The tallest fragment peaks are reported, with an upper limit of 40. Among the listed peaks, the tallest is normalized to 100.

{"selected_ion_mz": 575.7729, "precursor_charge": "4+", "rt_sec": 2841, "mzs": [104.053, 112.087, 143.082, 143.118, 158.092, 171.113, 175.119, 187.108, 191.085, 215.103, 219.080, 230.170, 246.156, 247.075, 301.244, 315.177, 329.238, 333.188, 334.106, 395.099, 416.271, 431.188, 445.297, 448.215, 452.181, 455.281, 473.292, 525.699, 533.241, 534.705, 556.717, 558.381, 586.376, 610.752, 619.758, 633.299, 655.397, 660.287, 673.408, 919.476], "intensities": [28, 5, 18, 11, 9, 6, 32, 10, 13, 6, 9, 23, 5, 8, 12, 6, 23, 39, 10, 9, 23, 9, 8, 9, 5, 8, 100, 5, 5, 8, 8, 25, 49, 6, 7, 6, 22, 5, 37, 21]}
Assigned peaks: 104.053 (Imm-M) | 112.087 (Imm-R-NH3) | 143.118 (GI-CO internal) | 158.092 (y1-NH3) | 171.113 (GI internal) | 175.119 (y1) | 187.108 (DV-CO internal) | 191.085 (SM-CO internal) | 215.103 (DV internal) | 219.080 (SM internal) | 230.170 (cleaved tag) | 246.156 (y2) | 247.075 (MD internal) | 301.244 (a1) | 315.177 (y3-H2O) | 329.238 (b1) | 333.188 (y3) | 334.106 (SMD internal) | 416.271 (b2) | 431.188 (y4-NH3) | 445.297 (a3) | 448.215 (y4) | 455.281 (b3-H2O) | 473.292 (b3) | 556.717 (y10 2+) | 558.381 (a4) | 586.376 (b4) | 633.299 (y6) | 655.397 (b5-H2O) | 673.408 (b5) | 919.476 (b7)
Peptide: [+229.1629]-VSGISMDVAVPENTGQDSAR plus a calcium ion in place of two protons (+37.947 Da), site not determined
Estimated confidence: 90%
Protein: Basement membrane-specific heparan sulfate proteoglycan core protein (Hspg2, E9PZ16); Taxon: Mus musculus; Measured neutral mass: 2299.062 Da

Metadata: In terms of species, the sample is from Mus musculus. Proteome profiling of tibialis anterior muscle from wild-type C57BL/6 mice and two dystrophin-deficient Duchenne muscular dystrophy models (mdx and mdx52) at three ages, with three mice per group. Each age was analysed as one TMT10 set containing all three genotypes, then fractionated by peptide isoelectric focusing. The sample: strain: C57BL/6 background; material: tibialis anterior muscle; health: mixed: healthy and Duchenne muscular dystrophy models; time: 80 weeks of age; multiplexed genotypes: wild type, mdx, mdx52 (3 mice each); fraction: IEF fraction 15. Protease: trypsin. These are HCD spectra acquired on Q Exactive.